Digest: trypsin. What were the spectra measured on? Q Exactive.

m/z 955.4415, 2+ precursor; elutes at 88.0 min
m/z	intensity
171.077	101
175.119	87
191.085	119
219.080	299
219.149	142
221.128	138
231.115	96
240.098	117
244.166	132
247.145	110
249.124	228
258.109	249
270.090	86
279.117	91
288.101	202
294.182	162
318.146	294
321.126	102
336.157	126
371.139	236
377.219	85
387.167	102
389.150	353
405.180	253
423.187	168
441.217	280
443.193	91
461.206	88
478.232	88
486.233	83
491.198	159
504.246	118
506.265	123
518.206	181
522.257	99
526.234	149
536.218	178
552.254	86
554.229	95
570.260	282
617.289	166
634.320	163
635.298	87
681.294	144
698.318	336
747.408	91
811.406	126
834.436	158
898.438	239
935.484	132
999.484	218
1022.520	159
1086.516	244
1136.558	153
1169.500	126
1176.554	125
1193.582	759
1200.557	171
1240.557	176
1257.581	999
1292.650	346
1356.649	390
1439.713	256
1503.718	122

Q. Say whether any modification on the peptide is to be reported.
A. Yes. Present: oxidation on M15.

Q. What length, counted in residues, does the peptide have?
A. Residue count: 17.

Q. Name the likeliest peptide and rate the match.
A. MSSTFVGNSTSIQEM(+15.99)FK (prob. 99%)

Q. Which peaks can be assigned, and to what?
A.
a2 191.085
b2 219.080
internal FV-CO 219.149
internal TF-CO 221.128
internal TF-H2O 231.115
internal QE-H2O 240.098
internal FV 247.145
internal TF 249.124
internal QE 258.109
b3-H2O 288.101
y2 294.182
internal STF-H2O 318.146
internal STF 336.157
y3-CH4SO 377.219
b4-H2O 389.150
internal SSTF 423.187
y3 441.217
y4-CH4SO 506.265
a5 526.234
b5-H2O 536.218
y4-H2O 552.254
b5 554.229
y4 570.260
y5-CH4SO 634.320
y5-NH3 681.294
y5 698.318
y6-CH4SO 747.408
y6 811.406
y7-CH4SO 834.436
y7 898.438
y8-CH4SO 935.484
y8 999.484
y9-CH4SO 1022.520
y9 1086.516
y10-CH4SO 1136.558
y11-CH4SO 1193.582
y10 1200.557
y11-NH3 1240.557
y11 1257.581
y12-CH4SO 1292.650
y12 1356.649
y13-CH4SO 1439.713
y13 1503.718

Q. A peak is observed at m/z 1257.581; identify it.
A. mz=1257.581; ion=y11; description=the last 11 residues (GNSTSIQEMFK), charge 1+

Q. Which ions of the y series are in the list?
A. y2, y3, y4, y5, y6, y7, y8, y9, y10, y11, y12 and y13.